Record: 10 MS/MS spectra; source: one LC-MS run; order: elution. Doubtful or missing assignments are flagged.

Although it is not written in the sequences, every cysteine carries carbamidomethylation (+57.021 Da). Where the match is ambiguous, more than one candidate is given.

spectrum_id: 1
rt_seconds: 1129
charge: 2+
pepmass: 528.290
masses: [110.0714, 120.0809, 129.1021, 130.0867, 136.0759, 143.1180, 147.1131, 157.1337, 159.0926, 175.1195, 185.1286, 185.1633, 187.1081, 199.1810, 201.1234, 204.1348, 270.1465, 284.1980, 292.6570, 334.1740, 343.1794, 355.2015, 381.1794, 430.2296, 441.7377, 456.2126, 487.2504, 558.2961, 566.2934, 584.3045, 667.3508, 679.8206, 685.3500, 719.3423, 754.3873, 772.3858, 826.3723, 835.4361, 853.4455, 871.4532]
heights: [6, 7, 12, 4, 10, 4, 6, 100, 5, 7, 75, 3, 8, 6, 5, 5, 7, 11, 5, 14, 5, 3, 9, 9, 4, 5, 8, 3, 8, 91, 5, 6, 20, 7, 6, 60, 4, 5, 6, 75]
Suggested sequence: unknown
Neutral mass: 1054.565 Da

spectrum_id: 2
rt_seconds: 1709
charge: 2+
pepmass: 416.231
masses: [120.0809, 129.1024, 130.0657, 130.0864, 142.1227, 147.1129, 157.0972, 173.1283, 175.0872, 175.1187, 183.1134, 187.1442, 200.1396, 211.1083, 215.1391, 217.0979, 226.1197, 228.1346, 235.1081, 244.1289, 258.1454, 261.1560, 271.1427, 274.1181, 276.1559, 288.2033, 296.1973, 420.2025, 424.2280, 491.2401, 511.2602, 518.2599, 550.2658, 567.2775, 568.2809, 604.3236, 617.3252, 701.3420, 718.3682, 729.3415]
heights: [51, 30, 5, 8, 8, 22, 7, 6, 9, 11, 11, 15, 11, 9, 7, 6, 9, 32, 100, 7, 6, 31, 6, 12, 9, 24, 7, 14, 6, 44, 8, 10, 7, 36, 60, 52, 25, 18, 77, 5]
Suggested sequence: INIANMR
Posterior probability: 0.95
Alternatives: none
Organism: Mus musculus
Neutral mass: 830.447 Da
Order taken from the database: N5-M6
Marked peaks: [(175.1187, "y1"), (200.1396, "a2"), (211.1083, "b2-NH3"), (228.1346, "b2"), (420.2025, "y3"), (491.2401, "y4"), (604.3236, "y5"), (701.3420, "y6-NH3"), (718.3682, "y6")]

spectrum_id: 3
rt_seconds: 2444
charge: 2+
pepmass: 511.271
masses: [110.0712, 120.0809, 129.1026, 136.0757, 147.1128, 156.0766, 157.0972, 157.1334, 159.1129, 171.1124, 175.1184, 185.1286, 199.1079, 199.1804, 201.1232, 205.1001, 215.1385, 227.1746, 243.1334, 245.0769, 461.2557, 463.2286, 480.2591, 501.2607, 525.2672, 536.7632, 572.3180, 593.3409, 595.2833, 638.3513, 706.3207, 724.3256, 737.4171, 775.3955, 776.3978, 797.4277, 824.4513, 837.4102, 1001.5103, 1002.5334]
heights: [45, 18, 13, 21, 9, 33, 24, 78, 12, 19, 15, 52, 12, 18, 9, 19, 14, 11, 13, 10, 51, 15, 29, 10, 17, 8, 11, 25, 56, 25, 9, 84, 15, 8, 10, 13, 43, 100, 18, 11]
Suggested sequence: ALLEDGTFR
Posterior probability: 0.95
Alternatives: none
Organism: Mus musculus
Neutral mass: 1020.527 Da
Order taken from the database: A1-L2, G6-F8
Marked peaks: [(120.0809, "Imm-F"), (157.1334, "a2"), (175.1184, "y1"), (185.1286, "b2"), (199.1804, "int. LL-CO"), (215.1385, "int. LE-CO"), (227.1746, "int. LL"), (243.1334, "int. LE"), (245.0769, "int. ED"), (463.2286, "y4-NH3"), (480.2591, "y4"), (595.2833, "y5"), (706.3207, "y6-H2O"), (724.3256, "y6"), (837.4102, "y7")]

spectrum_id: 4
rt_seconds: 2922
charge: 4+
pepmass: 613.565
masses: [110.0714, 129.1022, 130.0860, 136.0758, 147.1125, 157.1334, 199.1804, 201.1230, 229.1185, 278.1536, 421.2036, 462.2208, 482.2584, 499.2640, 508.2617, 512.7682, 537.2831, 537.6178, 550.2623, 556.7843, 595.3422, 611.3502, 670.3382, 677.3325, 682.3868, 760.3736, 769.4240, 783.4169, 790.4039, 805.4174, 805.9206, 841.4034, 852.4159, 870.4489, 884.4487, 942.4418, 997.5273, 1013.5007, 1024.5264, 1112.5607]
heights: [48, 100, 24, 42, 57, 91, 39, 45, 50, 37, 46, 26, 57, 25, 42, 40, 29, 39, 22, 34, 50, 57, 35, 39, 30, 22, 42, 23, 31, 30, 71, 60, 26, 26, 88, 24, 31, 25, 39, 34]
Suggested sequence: RPPMLTSSNQDLSPHIAGVGDMK
Posterior probability: 0.90
Alternatives: none
Organism: Mus musculus
Neutral mass: 2450.231 Da
Order taken from the database: R1-M4, T6-S7, N9-Q10, D11-S13, P14-H15, A17-D21
Marked peaks: [(110.0714, "Imm-H"), (129.1022, "y1-H2O"), (130.0860, "y1-NH3"), (147.1125, "y1"), (278.1536, "y2"), (482.2584, "b4"), (512.7682, "y10++"), (556.7843, "b10++"), (595.3422, "b5"), (670.3382, "y13++"), (677.3325, "y7"), (783.4169, "b7"), (790.4039, "y8"), (870.4489, "b8"), (1024.5264, "y10"), (1112.5607, "b10")]

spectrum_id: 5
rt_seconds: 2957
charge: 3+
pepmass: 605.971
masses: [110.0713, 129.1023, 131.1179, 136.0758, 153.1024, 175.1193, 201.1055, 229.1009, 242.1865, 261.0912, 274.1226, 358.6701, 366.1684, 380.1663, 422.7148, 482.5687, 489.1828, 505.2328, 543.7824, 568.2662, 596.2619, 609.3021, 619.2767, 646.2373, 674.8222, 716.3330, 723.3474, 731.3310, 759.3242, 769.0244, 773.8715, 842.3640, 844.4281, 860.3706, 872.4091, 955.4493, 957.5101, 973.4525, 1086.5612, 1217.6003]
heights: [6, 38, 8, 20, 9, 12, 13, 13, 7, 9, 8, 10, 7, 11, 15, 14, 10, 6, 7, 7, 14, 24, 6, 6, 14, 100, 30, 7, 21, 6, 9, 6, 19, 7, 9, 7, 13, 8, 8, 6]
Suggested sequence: SCLILCYGHVAAQAPR
Posterior probability: 0.60
Alternatives: SQQKPPQGIEM[Oxidation]KSGER (prob. 0.05); something else (prob. 0.35)
More than one peptide fits the precursor and some of the fragments.
Neutral mass: 1814.891 Da
Marked peaks (top candidate): [(110.0713, "Imm-H"), (136.0758, "Imm-Y"), (175.1193, "y1")]
Probably mixed in: ICANHYITPMMELKPNAGSDR [z=4] - b2 274.1226, y5 505.2328, b5 596.2619, y6 619.2767, y7 716.3330, b6 759.3242, y8 844.4281, b7 872.4091, y9 957.5101, b8 973.4525, y10 1086.5612, y11 1217.6003

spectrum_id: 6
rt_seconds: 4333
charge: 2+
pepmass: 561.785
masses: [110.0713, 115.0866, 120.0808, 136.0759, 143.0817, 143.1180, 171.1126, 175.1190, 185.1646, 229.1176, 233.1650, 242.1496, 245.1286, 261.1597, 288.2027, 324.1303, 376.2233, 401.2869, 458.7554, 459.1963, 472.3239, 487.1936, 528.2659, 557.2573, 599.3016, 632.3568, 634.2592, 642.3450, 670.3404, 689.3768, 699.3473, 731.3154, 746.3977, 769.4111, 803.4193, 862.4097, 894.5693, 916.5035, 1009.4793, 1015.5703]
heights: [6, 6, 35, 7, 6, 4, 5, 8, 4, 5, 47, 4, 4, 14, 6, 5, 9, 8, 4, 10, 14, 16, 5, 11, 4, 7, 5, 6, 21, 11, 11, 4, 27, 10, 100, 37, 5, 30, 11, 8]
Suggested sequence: not identified
Neutral mass: 1121.555 Da

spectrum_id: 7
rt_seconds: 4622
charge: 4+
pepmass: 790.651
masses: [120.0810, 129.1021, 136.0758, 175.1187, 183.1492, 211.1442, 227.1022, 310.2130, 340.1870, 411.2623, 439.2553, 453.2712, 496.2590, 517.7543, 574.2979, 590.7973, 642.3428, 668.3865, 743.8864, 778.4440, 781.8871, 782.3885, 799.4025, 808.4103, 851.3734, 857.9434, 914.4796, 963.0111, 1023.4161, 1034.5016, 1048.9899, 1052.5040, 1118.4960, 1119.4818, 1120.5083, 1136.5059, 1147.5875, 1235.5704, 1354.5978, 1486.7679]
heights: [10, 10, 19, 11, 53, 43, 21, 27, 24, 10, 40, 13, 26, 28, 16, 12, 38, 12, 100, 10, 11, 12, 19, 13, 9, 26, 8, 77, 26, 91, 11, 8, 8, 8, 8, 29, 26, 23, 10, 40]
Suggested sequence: unassigned
Neutral mass: 3158.575 Da

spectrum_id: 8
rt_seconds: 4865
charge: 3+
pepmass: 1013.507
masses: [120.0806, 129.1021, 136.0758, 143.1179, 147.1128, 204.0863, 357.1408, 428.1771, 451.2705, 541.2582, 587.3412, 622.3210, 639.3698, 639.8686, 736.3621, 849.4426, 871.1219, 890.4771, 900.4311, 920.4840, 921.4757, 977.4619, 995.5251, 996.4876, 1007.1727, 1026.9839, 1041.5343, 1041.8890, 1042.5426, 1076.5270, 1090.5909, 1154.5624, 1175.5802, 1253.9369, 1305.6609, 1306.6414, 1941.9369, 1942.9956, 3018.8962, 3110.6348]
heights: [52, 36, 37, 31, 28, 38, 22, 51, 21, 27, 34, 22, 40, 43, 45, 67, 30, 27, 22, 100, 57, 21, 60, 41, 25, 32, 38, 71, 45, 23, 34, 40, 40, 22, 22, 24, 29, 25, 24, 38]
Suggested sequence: no confident match
Neutral mass: 3037.499 Da

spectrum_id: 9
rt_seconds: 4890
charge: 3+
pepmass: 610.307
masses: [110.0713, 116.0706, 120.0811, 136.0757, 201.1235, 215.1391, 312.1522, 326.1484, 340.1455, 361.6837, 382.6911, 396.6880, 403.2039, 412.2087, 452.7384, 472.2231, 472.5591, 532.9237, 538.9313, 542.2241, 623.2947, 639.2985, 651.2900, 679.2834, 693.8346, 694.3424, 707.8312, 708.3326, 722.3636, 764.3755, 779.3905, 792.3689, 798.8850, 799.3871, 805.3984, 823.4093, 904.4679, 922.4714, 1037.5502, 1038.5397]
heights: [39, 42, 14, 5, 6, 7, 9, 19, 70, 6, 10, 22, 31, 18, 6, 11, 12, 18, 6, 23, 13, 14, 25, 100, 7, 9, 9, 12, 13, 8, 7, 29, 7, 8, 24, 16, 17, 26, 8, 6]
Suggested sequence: no confident match
Neutral mass: 1827.899 Da

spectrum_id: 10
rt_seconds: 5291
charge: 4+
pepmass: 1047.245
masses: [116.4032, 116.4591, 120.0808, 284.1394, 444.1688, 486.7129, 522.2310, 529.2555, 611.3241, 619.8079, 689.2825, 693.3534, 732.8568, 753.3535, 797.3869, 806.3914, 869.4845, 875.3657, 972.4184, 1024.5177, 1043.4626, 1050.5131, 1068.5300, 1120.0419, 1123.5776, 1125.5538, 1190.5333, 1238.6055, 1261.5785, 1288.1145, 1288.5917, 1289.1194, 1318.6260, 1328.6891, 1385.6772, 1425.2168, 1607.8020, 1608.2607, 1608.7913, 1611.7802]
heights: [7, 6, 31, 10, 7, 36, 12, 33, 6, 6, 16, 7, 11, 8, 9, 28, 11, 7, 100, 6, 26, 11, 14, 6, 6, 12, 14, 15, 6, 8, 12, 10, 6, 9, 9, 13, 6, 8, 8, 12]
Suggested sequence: ESVNSHVTTLGPQNFPASDKEPWLVDFFAPWCPPCR
Posterior probability: 0.90
Alternatives: none
Organism: Mus musculus
Neutral mass: 4184.951 Da
Order taken from the database: E1-V7, T8-L10, P12-N14, P16-E21, P22-F27, P33-R36
Marked peaks: [(120.0808, "Imm-F"), (284.1394, "int. PW"), (444.1688, "int. PWC"), (486.7129, "y7++"), (522.2310, "y8++"), (529.2555, "y4"), (689.2825, "y5"), (732.8568, "b14++"), (753.3535, "b7"), (797.3869, "b15-H2O++"), (806.3914, "b15++"), (875.3657, "y6"), (972.4184, "y7"), (1043.4626, "y8"), (1050.5131, "b10-H2O"), (1068.5300, "b10"), (1120.0419, "b21++"), (1125.5538, "b11"), (1190.5333, "y9"), (1288.1145, "y21++"), (1611.7802, "b15")]

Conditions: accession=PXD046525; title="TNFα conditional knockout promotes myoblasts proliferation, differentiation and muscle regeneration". The sample under study is from Mus musculus. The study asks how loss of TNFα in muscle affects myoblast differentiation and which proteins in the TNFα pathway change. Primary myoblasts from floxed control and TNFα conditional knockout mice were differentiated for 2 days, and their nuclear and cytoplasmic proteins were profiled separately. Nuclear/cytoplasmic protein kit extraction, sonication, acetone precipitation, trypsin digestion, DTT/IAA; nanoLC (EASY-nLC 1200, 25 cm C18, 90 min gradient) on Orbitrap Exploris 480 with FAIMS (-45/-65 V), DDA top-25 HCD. Experimental condition: material: primary myoblasts; genotype: floxed control (Tnf flox); time: 2 days differentiation; extract: cytoplasmic protein fraction. Enzyme: trypsin. Note that the data were acquired on Orbitrap Exploris 480 with HCD fragmentation.